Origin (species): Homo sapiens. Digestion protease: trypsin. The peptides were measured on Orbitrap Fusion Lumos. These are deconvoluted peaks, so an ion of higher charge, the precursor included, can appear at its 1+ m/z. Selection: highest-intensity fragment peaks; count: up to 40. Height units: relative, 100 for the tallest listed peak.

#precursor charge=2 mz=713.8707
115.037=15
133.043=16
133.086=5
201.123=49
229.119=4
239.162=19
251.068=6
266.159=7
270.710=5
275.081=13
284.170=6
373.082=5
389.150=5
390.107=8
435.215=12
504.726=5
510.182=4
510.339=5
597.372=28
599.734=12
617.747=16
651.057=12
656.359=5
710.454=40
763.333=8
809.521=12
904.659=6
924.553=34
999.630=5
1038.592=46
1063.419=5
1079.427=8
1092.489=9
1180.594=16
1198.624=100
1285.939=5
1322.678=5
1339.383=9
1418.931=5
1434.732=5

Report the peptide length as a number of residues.
Residues: 12.

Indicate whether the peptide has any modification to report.
Yes, record carbamidomethylation on C3 and a heavy SILAC label on K12.

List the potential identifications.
{"DIC[Carbamidomethyl]NDVLSLLEK[Label:13C(6)15N(2)]": "confident"}

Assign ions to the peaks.
133.043 → immonium C(cam)
201.123 → a(2)
229.119 → b(2)
266.159 → y(2)-H2O
275.081 → C[Carbamidomethyl]N internal
284.170 → y(2)
389.150 → b(3)
390.107 → C[Carbamidomethyl]ND internal
510.339 → y(4)
597.372 → y(5)
656.359 → y(11)++
710.454 → y(6)
809.521 → y(7)
924.553 → y(8)
1038.592 → y(9)
1198.624 → y(10)